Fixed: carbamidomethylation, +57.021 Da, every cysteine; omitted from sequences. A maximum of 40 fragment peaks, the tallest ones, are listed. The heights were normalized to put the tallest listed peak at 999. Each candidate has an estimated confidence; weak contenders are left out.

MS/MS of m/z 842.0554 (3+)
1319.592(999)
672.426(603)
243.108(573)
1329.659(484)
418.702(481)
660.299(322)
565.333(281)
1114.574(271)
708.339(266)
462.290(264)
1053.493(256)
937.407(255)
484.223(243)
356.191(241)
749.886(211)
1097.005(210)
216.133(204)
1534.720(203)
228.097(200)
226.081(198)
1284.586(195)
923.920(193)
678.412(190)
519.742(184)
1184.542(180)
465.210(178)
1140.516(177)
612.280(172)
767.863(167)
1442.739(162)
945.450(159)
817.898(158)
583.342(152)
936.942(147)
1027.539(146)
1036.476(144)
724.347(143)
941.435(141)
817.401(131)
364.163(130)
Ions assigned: 364.16: y3 +CGK; 465.21: y4 +T; 612.28: y5 +F; 941.44: y8 +TDL; 1284.59: y12; 708.34: b6; 418.70: b7++ +Q; 484.22: b8++ +M; 519.74: b9++ +A
Match: EAVRDHQMATTGGTQTDLFTCGK
Confidence in the match: very likely, 90%
Modified residues: only the fixed ones; Precursor error: -1.5 ppm; Backbone bonds with an ion: 9 of 22; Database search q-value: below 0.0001; Measured neutral mass: 2523.144 Da
Another precursor seems to contribute: NQISQSGVQVDVDAPK (2+, m/z 842.93): 243.11: b2; 356.19: b3; 1027.54: y10; 1114.57: y11; 1329.66: y13; 1442.74: y14

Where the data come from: Origin (species): Sparus aurata. Recorded for this sample: material: skin mucus; treatment: hypoxia. The protease here was trypsin. For these measurements the instrument was Q Exactive.